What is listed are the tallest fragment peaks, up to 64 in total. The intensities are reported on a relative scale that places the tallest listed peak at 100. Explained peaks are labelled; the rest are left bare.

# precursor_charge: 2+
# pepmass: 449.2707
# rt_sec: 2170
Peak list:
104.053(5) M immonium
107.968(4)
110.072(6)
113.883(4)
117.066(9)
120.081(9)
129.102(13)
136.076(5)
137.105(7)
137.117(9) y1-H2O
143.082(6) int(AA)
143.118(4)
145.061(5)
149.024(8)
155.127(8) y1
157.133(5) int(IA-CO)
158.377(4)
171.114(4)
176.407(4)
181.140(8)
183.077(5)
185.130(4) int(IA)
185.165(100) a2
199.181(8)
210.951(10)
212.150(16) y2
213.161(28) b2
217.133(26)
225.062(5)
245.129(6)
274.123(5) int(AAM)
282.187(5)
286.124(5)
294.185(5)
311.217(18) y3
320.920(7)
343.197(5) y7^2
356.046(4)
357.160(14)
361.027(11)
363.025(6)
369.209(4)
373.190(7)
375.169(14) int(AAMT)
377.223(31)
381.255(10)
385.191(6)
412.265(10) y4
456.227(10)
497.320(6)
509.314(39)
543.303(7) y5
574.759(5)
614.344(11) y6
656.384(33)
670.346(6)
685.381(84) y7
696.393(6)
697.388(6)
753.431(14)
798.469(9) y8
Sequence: VIAAMTVGK(+8)
Estimated confidence: very high
Chemical formula: C33[13C]6H72N8[15N]2O11S | Calculated mass: 896.5245 Da | Bond coverage: 8 of 8 | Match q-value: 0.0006 | Taxon: Homo sapiens | Neutral mass: 896.527 Da | Order not fixed by the main ion series: none

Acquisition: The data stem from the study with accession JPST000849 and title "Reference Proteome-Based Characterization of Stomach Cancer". The sample was obtained from Homo sapiens. Sample conditions: strain: MKN-45; material: cells; health: stomach cancer; fraction: fraction 7. Peptides were generated by digestion with trypsin. For these measurements the instrument was Q Exactive and fragmentation was done by HCD.